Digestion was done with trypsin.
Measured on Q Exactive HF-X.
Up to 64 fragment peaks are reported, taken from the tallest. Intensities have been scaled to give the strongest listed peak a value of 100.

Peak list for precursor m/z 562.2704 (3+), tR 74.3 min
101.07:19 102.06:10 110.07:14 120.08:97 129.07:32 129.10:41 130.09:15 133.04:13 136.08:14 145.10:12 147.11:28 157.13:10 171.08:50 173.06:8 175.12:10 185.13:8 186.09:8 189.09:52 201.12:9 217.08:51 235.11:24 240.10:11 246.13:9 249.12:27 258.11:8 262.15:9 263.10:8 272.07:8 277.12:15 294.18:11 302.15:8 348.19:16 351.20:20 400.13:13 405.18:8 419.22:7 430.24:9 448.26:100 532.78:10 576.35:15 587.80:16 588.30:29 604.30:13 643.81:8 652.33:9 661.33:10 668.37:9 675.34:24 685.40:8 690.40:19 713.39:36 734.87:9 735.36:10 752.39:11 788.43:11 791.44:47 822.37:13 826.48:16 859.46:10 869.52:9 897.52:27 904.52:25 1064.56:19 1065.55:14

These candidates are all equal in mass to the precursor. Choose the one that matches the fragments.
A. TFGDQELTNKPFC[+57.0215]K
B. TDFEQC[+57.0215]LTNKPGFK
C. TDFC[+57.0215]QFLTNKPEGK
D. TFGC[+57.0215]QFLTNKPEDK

B.

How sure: 99%
Marked peaks: 101.07 Imm-Q, 102.06 Imm-E, 120.08 Imm-F, 129.10 y1-H2O, 130.09 y1-NH3, 133.04 Imm-C(cam), 147.11 y1, 189.09 a2, 217.08 b2, 235.11 int DF-CO, 240.10 int EQ-H2O, 249.12 int FE-CO, 258.11 int EQ, 263.10 int DF, 277.12 int FE, 294.18 y2, 302.15 int PGF, 351.20 y3, 405.18 int FEQ, 430.24 y4-H2O, 448.26 y4, 532.78 y9++, 576.35 y5, 587.80 y10-H2O++, 588.30 y10-NH3++, 652.33 y11-H2O++, 661.33 y11++, 690.40 y6, 734.87 y12++, 735.36 y12++ isotope, 791.44 y7, 904.52 y8, 1064.56 y9